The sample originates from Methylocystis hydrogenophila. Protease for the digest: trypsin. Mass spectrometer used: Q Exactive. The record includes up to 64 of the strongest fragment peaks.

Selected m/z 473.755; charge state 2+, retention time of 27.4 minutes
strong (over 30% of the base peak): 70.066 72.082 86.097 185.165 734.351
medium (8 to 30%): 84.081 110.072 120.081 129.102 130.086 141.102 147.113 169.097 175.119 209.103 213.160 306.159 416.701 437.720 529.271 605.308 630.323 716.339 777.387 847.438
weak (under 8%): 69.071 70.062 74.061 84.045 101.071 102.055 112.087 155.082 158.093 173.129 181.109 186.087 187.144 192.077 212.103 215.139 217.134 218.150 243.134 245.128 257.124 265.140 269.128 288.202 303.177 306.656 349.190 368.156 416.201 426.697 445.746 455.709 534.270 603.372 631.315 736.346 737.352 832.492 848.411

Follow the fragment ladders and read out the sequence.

The 2+ precursor ion, m/z 473.755, has neutral mass 945.495 Da.

y-ion series, C-terminus onward, starting at 19.018 (water plus a proton):
y1 147.113: +128.095 = K
y2 218.150: +71.037 = A
y3 349.190: +131.040 = M
y5 534.270: +185.080 = possibly A + N, or G + Q (order not shown)
y6 605.308: +71.038 = A
y7 734.351: +129.043 = E
y8 847.438: +113.087 = L/I
From: last y ion; to: whole peptide (MH+); difference: 99.06 = V

Sequence with mass gaps: VLEA[185.080]MAK. L is written for L/I.

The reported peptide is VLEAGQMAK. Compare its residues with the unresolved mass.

GQ weighs 185.080, for the gap of 185.080.
Its calculated mass is 945.495 Da, and the precursor gives 945.495.

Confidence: firm, 99%
Peaks accounted for:
y1: 147.113
y2: 218.150
y3: 349.190
y5: 534.270
y6: 605.308
y7: 734.351
y8: 847.438
b2: 213.160
y1-H2O: 129.102
y1-NH3: 130.086
y7-H2O: 716.339
a2: 185.165
internal GQ-CO: 158.093
internal GQ: 186.087
internal LE-CO: 215.139
internal LE: 243.134
internal AGQ: 257.124
imm. V: 72.082
imm. E-H2O: 84.045
imm. K-NH3: 84.081
imm. L/I: 86.097
imm. Q: 101.071
imm. E: 102.055